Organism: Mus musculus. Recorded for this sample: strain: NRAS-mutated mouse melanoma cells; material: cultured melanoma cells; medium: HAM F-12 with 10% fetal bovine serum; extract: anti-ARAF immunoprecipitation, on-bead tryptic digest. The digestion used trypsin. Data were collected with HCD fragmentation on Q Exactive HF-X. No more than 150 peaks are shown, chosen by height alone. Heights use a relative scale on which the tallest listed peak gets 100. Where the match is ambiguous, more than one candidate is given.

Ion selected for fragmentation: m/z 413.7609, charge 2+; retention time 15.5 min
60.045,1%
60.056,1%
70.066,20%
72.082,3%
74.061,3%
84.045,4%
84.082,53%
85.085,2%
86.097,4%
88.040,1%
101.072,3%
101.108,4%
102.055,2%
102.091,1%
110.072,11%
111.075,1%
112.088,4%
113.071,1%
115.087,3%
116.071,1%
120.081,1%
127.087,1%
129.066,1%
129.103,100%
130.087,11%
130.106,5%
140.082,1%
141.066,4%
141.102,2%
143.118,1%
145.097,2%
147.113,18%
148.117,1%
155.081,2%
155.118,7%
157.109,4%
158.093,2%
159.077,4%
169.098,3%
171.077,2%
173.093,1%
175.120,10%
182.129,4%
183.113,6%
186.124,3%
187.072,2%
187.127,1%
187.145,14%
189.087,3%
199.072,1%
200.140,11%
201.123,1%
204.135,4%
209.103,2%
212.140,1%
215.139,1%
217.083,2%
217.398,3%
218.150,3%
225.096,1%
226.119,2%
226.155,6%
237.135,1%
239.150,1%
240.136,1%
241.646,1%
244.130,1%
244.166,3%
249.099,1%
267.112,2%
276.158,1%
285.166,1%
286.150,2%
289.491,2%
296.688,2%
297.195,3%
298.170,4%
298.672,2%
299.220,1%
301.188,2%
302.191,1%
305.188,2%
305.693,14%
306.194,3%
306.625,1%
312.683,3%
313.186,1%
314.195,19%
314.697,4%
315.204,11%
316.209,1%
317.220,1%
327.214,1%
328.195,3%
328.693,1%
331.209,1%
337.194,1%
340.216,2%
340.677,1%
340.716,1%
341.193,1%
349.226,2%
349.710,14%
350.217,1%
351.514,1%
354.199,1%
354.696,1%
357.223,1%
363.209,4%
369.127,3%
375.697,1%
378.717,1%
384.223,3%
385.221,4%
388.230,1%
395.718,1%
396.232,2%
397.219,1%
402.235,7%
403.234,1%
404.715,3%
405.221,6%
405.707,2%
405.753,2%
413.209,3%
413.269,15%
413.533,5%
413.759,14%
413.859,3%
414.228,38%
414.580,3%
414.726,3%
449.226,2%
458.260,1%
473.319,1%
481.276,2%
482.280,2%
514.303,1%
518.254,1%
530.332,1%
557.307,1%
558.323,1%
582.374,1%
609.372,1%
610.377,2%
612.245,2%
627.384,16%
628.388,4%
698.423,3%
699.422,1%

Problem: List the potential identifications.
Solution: KAPKSPAK
ID confidence: 99%

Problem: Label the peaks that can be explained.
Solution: [(60.045, "Imm-S"), (70.066, "Imm-P"), (84.082, "Imm-K-17"), (85.085, "Imm-K-17 M+1"), (101.108, "a1"), (129.103, "y1-18"), (130.087, "y1-17"), (130.106, "y1-18 M+1"), (147.113, "y1"), (148.117, "y1 M+1"), (182.129, "b2-18"), (183.113, "b2-17"), (200.140, "b2"), (201.123, "y2-17"), (218.150, "y2"), (297.195, "b3"), (305.188, "b6^2"), (313.186, "internal-PKS"), (314.195, "y6^2"), (314.697, "y6^2 M+1"), (315.204, "y3"), (316.209, "y3 M+1"), (349.710, "y7^2"), (384.223, "y4-18"), (402.235, "y4"), (403.234, "y4 M+1"), (413.759, "p^2"), (481.276, "internal-PKSPA"), (530.332, "y5"), (609.372, "b6"), (627.384, "y6"), (628.388, "y6 M+1"), (698.423, "y7"), (699.422, "y7 M+1")]

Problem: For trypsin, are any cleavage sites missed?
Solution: The missed-cleavage count is 2, with no cut after K1 and K4.

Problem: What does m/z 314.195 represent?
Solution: The peak at m/z 314.195 belongs to y6^2, i.e. the last 6 residues (PKSPAK), charge 2+.